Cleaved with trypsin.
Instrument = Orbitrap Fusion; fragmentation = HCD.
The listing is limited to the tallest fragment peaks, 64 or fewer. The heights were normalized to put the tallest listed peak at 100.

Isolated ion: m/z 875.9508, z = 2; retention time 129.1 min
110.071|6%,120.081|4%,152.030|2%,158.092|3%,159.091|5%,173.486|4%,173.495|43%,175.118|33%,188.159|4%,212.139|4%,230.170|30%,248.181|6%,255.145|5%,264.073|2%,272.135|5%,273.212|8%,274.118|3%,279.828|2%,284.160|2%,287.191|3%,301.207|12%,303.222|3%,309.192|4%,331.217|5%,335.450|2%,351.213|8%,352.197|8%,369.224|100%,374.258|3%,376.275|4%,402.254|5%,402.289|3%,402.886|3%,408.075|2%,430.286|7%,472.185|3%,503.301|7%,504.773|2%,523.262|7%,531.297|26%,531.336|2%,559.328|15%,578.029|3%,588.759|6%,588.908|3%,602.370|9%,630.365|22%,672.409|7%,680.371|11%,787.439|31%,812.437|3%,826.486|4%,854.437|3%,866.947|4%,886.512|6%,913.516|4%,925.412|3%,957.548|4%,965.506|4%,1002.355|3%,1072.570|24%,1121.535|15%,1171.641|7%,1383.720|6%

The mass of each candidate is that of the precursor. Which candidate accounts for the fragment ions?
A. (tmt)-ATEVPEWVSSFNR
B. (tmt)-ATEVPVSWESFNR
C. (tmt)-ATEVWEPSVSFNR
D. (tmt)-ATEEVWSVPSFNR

Result: B, (tmt)-ATEVPVSWESFNR. Looking at matched b and y ions, we get 7 for A, 10 for B, 7 for C and 5 for D.

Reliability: 99%
What each peak is: 120.081 (immonium F); 158.092 (y1-NH3); 159.091 (immonium W); 175.118 (y1); 230.170 (cleaved tag); 272.135 (y2-NH3); 273.212 (a1); 284.160 (int(PVS)); 301.207 (b1); 374.258 (a2); 402.254 (b2); 503.301 (a3); 523.262 (y4); 531.297 (b3); 602.370 (a4); 630.365 (b4); 826.486 (b6); 866.947 (prec-H2O++); 913.516 (b7); 925.412 (y7); 1121.535 (y9)
Apparently also in the isolation window: (tmt)-TVELDVADVPDPPR/2 at m/z 876.47, with 369.224 (y3); 430.286 (b2); 559.328 (b3); 672.409 (b4); 680.371 (y6); 787.439 (b5); 886.512 (b6); 957.548 (b7); 965.506 (y9); 1072.570 (b8); 1171.641 (b9); 1383.720 (b11)